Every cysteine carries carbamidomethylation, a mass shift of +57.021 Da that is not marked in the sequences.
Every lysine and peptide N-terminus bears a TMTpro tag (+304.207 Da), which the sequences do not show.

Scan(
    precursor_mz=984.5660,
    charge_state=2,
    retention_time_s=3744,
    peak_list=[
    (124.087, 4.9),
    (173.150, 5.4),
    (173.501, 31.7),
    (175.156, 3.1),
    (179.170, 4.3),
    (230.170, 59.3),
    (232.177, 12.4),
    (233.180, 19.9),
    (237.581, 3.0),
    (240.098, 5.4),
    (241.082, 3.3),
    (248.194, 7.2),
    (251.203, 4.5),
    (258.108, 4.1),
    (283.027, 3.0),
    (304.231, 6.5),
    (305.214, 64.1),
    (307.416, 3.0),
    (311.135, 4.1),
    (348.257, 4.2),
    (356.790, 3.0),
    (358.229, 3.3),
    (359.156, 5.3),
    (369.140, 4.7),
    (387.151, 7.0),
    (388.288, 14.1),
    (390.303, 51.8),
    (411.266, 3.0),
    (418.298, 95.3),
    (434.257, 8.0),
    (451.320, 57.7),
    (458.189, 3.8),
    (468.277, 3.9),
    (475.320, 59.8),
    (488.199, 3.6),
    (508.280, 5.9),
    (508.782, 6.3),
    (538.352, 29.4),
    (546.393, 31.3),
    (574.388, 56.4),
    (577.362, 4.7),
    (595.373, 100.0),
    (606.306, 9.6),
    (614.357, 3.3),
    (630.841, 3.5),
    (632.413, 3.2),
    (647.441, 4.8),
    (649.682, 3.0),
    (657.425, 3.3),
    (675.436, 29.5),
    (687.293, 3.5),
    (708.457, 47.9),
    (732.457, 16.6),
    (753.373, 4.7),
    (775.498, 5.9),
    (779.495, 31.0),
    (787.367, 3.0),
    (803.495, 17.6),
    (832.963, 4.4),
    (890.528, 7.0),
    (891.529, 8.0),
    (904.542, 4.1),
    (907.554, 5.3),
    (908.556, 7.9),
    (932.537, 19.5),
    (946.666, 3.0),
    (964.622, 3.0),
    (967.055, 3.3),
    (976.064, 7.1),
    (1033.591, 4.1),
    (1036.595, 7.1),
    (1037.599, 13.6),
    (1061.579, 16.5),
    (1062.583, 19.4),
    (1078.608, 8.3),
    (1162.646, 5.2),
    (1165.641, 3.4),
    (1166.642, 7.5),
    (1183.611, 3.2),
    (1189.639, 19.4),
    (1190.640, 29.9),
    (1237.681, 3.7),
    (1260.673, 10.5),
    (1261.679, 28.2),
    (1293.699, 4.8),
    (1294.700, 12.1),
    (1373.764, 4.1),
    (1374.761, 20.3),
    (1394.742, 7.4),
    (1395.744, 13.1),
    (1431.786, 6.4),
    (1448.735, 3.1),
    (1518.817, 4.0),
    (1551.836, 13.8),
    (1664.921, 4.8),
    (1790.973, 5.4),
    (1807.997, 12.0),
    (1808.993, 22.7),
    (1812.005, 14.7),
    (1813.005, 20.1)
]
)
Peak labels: y1 +K (451.320); y2 +S (538.352); y3 +G (595.373); y4 +L (708.457); y5 +A (779.495); y6 +Q (907.554); y7 +E (1036.595); y8 +E (1165.641); y10 +GA (1293.699); y11 +T (1394.742); b1 +L (418.298); b2 +G (475.320); b3 +V (574.388); b4 +T (675.436); b5 +G (732.457); b6 +A (803.495); b7 +E (932.537); b8 +E (1061.579); b9 +Q (1189.639); b10 +A (1260.673); b11 +L (1373.764); y3-H2O (577.362); y6-NH3 (890.528); b4-H2O (657.425); a1 (390.303); a3 (546.393); a4 (647.441); a6 (775.498); a7 (904.542); a8 (1033.591); int EQ-H2O (240.098); int EQ (258.108); int TGAE (359.156); int EEQ-H2O (369.140); int EEQ (387.151); int AEEQ (458.189); whole tag (305.214); b8+i (1062.583)
Candidate peptides:
#1 LGVTGAEEQALGSK, probability 99%
Modified residues: only the fixed ones
Chemical formula: C73[13C]14H148N18[15N]4O28
Matched intensity: 61%
Bonds covered: 13 of 13
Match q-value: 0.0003
Source protein: STE20-like serine/threonine-protein kinase (Slk, O08815)
Organism: Rattus norvegicus
Residues whose order the peaks leave open: none

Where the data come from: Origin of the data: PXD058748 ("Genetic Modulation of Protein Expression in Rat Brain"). Organism of origin: Rattus norvegicus. Digestion protease: trypsin. Instrument = Orbitrap Fusion; fragmentation = HCD.